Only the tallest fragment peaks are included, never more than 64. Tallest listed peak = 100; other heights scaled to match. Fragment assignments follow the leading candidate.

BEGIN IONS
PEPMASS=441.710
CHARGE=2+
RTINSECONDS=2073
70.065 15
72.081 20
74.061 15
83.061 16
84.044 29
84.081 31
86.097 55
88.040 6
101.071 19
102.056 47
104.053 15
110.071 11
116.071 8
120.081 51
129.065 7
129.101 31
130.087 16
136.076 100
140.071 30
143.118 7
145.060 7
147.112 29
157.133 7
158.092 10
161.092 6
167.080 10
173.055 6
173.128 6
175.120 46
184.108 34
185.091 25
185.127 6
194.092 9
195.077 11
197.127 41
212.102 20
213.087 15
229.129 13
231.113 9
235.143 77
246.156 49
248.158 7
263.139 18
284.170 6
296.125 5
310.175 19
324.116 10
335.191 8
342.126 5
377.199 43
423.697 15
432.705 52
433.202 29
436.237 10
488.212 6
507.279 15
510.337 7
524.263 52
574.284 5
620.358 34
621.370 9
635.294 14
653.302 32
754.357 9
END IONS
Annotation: 175.120 [y1], 246.156 [y2], 377.199 [y3], 524.263 [y4], 653.302 [y5], 754.357 [y6], 158.092 [y1-NH3], 229.129 [y2-NH3], 635.294 [y5-H2O], 212.102 [b2-H2O], 213.087 [b2-NH3], 342.126 [b3-NH3], 488.212 [b4-H2O], 101.071 [a1], 432.705 [prec-H2O^2], 433.202 [prec-NH3^2], 74.061 [immonium T], 84.044 [immonium E-H2O], 102.056 [immonium E], 104.053 [immonium M], 120.081 [immonium F]
Peptide call: QTEFMAR (confidence 0.99)
Modifications: none | Calculated mass: 881.4065 Da | Explained intensity: 41% | Bonds covered: 6 of 6 | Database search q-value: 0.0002 | Protein match: Endoplasmic reticulum transmembrane helix translocase (SPF1, P39986) | Taxon: Saccharomyces cerevisiae | Measured neutral mass: 881.405 Da

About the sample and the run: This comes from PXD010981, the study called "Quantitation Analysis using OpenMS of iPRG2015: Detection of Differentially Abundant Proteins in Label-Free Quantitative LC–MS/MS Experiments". In terms of species, the sample is from Saccharomyces cerevisiae. Sample conditions: strain: S288c (ATCC 204508); material: tryptic digest of whole cells with spiked-in protein digests; spike-in mixture: sample 1. Proteolysis: trypsin. These are HCD spectra acquired on Q Exactive.